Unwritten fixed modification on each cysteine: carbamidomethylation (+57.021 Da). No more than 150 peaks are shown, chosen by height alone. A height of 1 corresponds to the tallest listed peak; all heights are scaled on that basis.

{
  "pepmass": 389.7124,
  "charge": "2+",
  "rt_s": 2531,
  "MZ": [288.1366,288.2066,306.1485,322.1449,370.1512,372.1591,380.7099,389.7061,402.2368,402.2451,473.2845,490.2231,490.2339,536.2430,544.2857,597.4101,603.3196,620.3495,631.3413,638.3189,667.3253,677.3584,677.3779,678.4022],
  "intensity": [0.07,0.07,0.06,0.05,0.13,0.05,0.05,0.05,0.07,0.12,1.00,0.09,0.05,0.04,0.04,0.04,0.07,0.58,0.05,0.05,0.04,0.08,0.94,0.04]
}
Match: TGFANLR, probability 98%
Precursor error: -4.0 ppm; Cleavages seen: 5 of 6; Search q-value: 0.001; Observed mass: 777.410 Da; Residues whose order the peaks leave open: L6-R7
Peak labels: 473.2845 y4+, 677.3779 y6+, 620.3495 y5+, 402.2451 y3+, 288.2066 y2+, 603.3196 y5-NH3+, 288.1366 b3-H2O+, 306.1485 b3+, 380.7099 p-H2O++

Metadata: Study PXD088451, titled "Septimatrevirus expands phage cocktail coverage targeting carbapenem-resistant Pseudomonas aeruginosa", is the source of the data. Digestion of the proteins employed trypsin. Acquisition was done on timsTOF HT.